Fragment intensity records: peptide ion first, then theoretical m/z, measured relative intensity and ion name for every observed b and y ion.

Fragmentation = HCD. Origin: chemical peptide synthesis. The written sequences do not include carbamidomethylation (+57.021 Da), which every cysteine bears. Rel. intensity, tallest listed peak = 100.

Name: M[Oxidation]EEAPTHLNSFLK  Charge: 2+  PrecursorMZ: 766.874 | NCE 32
moz 147.113 y 23 ann y1 | moz 260.197 y 16 ann y2 | moz 277.085 y 47 ann b2 | moz 406.128 y 62 ann b3 | moz 407.265 y 4 ann y3 | moz 429.745 y 6 ann y7(2+) |
moz 477.165 y 16 ann b4 | moz 480.269 y 4 ann y8(2+) | moz 494.297 y 7 ann y4 | moz 528.795 y 20 ann y9(2+) | moz 563.745 y 7 ann b10(2+) | moz 564.314 y 15 ann y10(2+) |
moz 608.340 y 20 ann y5 | moz 628.835 y 6 ann y11(2+) | moz 693.357 y 2 ann y12(2+) | moz 721.424 y 16 ann y6 | moz 812.324 y 2 ann b7 | moz 858.483 y 17 ann y7 |
moz 925.408 y 1 ann b8 | moz 959.531 y 11 ann y8 | moz 1056.584 y 100 ann y9 | moz 1126.483 y 5 ann b10 | moz 1127.621 y 32 ann y10 | moz 1256.663 y 18 ann y11 |
moz 1273.552 y 6 ann b11 | moz 1385.706 y 2 ann y12 | moz 1386.636 y 5 ann b12

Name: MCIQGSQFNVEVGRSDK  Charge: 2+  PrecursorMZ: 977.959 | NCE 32
moz 147.113 y 4 ann y1 | moz 262.140 y 2 ann y2 | moz 292.078 y 100 ann b2 | moz 349.172 y 5 ann y3 | moz 405.162 y 26 ann b3 | moz 505.273 y 3 ann y4 |
moz 533.221 y 3 ann b4 | moz 562.294 y 30 ann y5 | moz 590.242 y 3 ann b5 | moz 661.363 y 26 ann y6 | moz 677.275 y 3 ann b6 | moz 711.852 y 4 ann y13(2+) |
moz 775.882 y 6 ann y14(2+) | moz 790.405 y 30 ann y7 | moz 805.333 y 2 ann b7 | moz 832.424 y 10 ann y15(2+) | moz 889.474 y 11 ann y8 | moz 912.439 y 6 ann y16(2+) |
moz 952.402 y 2 ann b8 | moz 1003.517 y 20 ann y9 | moz 1150.585 y 27 ann y10 | moz 1278.644 y 12 ann y11 | moz 1294.555 y 7 ann b11 | moz 1365.676 y 13 ann y12 |
moz 1422.697 y 55 ann y13 | moz 1550.756 y 21 ann y14 | moz 1663.840 y 10 ann y15

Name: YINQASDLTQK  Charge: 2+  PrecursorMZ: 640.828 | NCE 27
moz 147.113 y 6 ann y1 | moz 275.171 y 5 ann y2 | moz 277.155 y 40 ann b2 | moz 376.219 y 11 ann y3 | moz 391.198 y 14 ann b3 | moz 445.733 y 2 ann y8(2+) |
moz 489.303 y 8 ann y4 | moz 502.754 y 25 ann y9(2+) | moz 519.256 y 8 ann b4 | moz 559.296 y 5 ann y10(2+) | moz 590.293 y 8 ann b5 | moz 604.330 y 7 ann y5 |
moz 691.362 y 40 ann y6 | moz 762.399 y 52 ann y7 | moz 792.352 y 2 ann b7 | moz 890.458 y 18 ann y8 | moz 905.436 y 1 ann b8 | moz 1004.501 y 100 ann y9 |
moz 1117.585 y 4 ann y10 | moz 1134.543 y 1 ann b10